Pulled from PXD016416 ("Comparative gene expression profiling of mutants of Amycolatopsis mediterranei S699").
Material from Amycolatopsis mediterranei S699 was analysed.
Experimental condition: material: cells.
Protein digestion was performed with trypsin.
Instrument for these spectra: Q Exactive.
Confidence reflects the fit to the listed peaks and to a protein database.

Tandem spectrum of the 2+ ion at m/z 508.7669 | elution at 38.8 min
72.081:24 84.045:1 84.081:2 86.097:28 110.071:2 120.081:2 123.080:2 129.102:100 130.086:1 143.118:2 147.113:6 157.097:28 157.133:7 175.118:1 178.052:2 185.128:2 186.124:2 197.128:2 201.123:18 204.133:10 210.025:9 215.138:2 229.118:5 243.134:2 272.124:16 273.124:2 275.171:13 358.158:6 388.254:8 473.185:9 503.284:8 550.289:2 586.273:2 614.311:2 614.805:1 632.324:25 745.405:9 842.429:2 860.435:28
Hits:
#1 GVDIEDLAGK [near certain, 99%]
Elemental formula: C43H73N11O17
Calculated monoisotopic mass: 1015.5186 Da
Error: +0.6 ppm
Cleavages seen: 8 of 9
Peak assignments: 72.081 imm(V), 84.045 imm(E-H2O), 84.081 imm(K-NH3), 86.097 imm(L/I), 129.102 a2, 130.086 y1-NH3, 147.113 y1, 157.097 b2, 157.133 int LA-CO, 185.128 int LA, 186.124 y2-H2O, 201.123 int DI-CO, 204.133 y2, 215.138 int IE-CO, 229.118 int DI, 243.134 int IE, 272.124 b3, 275.171 y3, 358.158 int DIE, 388.254 y4, 473.185 int DIED, 503.284 y5, 614.311 y6-H2O, 632.324 y6, 745.405 y7, 842.429 y8-H2O, 860.435 y8